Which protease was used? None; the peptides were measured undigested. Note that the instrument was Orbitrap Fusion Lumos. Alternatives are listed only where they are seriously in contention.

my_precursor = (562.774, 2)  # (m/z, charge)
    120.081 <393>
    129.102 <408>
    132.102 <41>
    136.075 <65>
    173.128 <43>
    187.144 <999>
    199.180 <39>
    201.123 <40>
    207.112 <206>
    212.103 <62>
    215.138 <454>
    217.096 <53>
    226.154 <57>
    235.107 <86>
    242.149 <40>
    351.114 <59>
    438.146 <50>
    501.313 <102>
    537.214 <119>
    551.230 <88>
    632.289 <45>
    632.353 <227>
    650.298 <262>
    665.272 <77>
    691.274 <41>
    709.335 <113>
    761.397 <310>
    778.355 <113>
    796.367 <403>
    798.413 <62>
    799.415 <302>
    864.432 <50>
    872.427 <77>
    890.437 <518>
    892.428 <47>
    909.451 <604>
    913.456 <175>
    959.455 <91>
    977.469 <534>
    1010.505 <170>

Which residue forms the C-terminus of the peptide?
Leucine or isoleucine, symbol L/I.

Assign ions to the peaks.
y1+ +L 132.102
y4+ +NRV 501.313
y5+ +M 632.353
y6+ +E 761.397
y7+ +E 890.437
y8+ +S 977.469
b2+ +FS 235.107
y7-H2O+ 872.427
y8-H2O+ 959.455
b2-H2O+ 217.096
a2+ 207.112
imm. F 120.081

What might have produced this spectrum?
#1 FSEEMNRVL (99%)

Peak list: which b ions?
b2.

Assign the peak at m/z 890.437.
m/z 890.437: y7+, the last 7 residues (EEMNRVL), charge 1+.

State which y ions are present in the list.
y1, y4, y5, y6, y7 and y8.